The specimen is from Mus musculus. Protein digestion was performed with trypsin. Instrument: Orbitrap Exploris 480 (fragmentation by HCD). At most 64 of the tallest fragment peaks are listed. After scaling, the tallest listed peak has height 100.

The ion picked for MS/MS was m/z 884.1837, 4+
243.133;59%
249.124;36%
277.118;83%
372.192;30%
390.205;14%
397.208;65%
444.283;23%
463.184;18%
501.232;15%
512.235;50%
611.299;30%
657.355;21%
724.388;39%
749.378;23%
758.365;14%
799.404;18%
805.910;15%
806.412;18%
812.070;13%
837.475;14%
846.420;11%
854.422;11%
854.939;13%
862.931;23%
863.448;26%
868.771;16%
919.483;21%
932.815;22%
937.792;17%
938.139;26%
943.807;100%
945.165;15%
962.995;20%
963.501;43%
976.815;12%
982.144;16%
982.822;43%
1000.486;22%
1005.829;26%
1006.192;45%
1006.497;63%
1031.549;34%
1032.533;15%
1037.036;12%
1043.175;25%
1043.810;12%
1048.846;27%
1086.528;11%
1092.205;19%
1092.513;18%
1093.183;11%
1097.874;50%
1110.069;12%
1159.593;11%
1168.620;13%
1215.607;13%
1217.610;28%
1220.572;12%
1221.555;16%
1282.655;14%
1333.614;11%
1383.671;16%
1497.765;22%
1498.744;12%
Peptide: ELFEADPERFNNFSLNLNTNHGHILVDYSK
Posterior probability: 99%
PTMs: none
Chemical formula: C158H233N43O50
Precursor error: +1.3 ppm
Bond coverage: 18 of 29
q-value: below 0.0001
Measured neutral mass: 3532.706 Da
Peak annotations: 243.133 = b2; 249.124 = internal-FE-28; 277.118 = internal-FE; 372.192 = b3-18; 390.205 = b3; 397.208 = y3; 463.184 = internal-FEAD; 501.232 = b4-18; 512.235 = y4; 611.299 = y5; 724.388 = y6; 749.378 = y13^2; 805.910 = y14^2; 806.412 = y14^2 isotope; 837.475 = y7; 854.422 = y15-17^2; 862.931 = y15^2; 919.483 = y16^2; 943.807 = y24^3; 962.995 = y17^2; 963.501 = y17^2 isotope; 982.144 = y25^3; 1005.829 = y26^3; 1031.549 = y9; 1048.846 = y27^3; 1097.874 = y28^3; 1168.620 = y10; 1215.607 = y21-17^2; 1282.655 = y11; 1497.765 = y13